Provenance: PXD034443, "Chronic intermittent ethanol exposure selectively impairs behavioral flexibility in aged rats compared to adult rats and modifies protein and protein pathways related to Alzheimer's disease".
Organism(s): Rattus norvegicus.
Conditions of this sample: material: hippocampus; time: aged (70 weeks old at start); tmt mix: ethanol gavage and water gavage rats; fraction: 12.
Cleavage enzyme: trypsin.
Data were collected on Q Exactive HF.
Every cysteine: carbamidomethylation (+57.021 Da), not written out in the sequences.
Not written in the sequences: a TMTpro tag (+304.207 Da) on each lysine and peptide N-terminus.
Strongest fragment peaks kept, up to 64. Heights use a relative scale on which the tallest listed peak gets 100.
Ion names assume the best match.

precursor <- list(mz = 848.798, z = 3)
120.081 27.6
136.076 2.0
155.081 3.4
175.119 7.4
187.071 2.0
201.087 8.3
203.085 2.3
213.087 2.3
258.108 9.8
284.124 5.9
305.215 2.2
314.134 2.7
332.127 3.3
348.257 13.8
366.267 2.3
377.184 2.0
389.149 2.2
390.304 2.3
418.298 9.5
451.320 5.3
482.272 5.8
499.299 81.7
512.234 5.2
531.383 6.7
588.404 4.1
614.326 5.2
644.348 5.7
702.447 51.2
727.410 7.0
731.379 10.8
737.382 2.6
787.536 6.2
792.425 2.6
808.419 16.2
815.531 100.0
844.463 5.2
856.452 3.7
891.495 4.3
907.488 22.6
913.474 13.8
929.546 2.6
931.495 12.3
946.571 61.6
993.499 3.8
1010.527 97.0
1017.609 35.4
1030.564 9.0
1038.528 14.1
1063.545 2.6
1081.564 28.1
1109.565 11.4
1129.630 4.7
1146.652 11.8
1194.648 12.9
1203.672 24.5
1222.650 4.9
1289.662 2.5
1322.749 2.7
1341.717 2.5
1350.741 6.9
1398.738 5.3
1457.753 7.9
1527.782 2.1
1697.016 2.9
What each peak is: b5 = 815.53, y9 = 1010.53, y4 = 499.30, b6 = 946.57, b4 = 702.45, b7 = 1017.61, y10 = 1081.56, Imm-F = 120.08, b9 = 1203.67, y8 = 913.47, y11 = 1194.65, b8 = 1146.65, int. AEG = 258.11, b1 = 418.30, int. AE = 201.09, y1 = 175.12, y6 = 727.41, b10 = 1350.74, b2 = 531.38, a5 = 787.54, int. PGE = 284.12, y4-NH3 = 482.27, y13 = 1398.74, int. PGEID = 512.23, y5 = 614.33, b8-NH3 = 1129.63, b3 = 588.40, y9-NH3 = 993.50, y7 = 856.45, int. PG = 155.08, int. MAE = 332.13, a10 = 1322.75, b6-NH3 = 929.55, y10-H2O = 1063.55, y12 = 1341.72, a1 = 390.30, int. DP = 213.09, int. MA = 203.09, int. MAEG = 389.15, intact tag = 305.22, y14 = 1527.78, int. EG = 187.07
Proposed sequence: ILGNLMAEGFLAPGEIDPLNR 0.99
Theoretical neutral mass: 2543.3742 Da
Matched intensity: 81%
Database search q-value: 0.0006
Protein: Phosphorylase b kinase regulatory subunit alpha, skeletal muscle isoform (Phka1, Q64649)
Protein positions: 409-429
Organism: Rattus norvegicus
Termini: one end was not made by the enzyme
Stretches of unproven order: P18-N20